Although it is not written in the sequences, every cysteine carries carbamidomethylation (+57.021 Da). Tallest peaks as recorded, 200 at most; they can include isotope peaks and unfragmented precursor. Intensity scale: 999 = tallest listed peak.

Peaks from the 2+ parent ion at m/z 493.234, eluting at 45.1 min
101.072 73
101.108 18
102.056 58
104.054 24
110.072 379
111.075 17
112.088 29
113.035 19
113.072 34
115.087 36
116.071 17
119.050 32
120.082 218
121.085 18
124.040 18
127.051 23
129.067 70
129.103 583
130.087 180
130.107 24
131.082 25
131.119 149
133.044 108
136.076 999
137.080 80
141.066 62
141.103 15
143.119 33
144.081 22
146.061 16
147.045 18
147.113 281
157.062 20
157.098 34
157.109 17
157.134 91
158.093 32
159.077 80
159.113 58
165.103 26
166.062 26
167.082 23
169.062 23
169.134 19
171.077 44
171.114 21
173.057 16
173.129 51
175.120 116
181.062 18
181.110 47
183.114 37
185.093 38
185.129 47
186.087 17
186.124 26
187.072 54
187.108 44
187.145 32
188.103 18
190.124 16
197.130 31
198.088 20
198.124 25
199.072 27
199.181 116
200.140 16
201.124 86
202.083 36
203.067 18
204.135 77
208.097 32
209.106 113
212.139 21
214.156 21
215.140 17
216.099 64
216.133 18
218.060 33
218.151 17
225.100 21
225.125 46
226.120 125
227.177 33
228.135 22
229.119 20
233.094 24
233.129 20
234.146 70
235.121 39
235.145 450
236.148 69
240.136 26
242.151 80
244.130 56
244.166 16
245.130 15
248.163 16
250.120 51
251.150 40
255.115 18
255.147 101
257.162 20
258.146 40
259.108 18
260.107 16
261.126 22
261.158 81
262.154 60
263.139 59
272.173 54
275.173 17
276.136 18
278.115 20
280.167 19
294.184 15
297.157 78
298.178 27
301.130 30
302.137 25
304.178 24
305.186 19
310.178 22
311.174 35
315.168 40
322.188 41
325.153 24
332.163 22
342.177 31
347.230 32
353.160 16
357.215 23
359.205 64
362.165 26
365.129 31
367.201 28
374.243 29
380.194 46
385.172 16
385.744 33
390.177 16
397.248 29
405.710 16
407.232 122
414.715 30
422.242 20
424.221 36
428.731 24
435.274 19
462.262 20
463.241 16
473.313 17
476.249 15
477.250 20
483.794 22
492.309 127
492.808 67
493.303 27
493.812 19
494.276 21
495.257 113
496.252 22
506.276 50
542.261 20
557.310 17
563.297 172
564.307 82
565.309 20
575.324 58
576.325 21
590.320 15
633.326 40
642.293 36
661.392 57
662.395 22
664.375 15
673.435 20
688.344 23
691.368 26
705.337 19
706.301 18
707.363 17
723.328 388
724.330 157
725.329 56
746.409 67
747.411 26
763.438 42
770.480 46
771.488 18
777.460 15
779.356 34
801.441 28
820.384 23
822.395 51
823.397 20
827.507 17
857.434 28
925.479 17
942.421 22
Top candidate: YVCGFSPR
Confidence in the match: firm, 99%
Not ruled out: none
Chemical formula: C44H64N12O12S; Monoisotopic mass: 984.4487 Da; Explained intensity: 32%; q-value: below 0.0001; Protein's organism: Candida albicans
What each peak is:
mz,ion
112.09,immonium R-NH3
120.08,immonium F
121.09,immonium F 13C
133.04,immonium C(cam)
136.08,immonium Y
137.08,immonium Y 13C
157.11,y(1)-H2O+
158.09,y(1)-NH3+
175.12,y(1)+
235.15,a(2)+
236.15,a(2)+ 13C
245.13,b(2)-H2O+
255.15,y(2)-NH3+
263.14,b(2)+
272.17,y(2)+
332.16,int. FSP
342.18,y(3)-NH3+
353.16,y(6)-H2O++
359.21,y(3)+
362.17,y(6)++
365.13,int. CGF
506.28,y(4)+
563.30,y(5)+
706.30,y(6)-NH3+
723.33,y(6)+
724.33,y(6)+ 13C
725.33,y(6)+ 13C2
822.40,y(7)+
823.40,y(7)+ 13C

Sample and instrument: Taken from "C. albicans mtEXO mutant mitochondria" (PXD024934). The sample was prepared from Candida albicans. Recorded for this sample: material: isolated mitochondria; extract: FASP trypsin digest. Digestion enzyme: trypsin. These are HCD spectra acquired on LTQ Orbitrap Elite.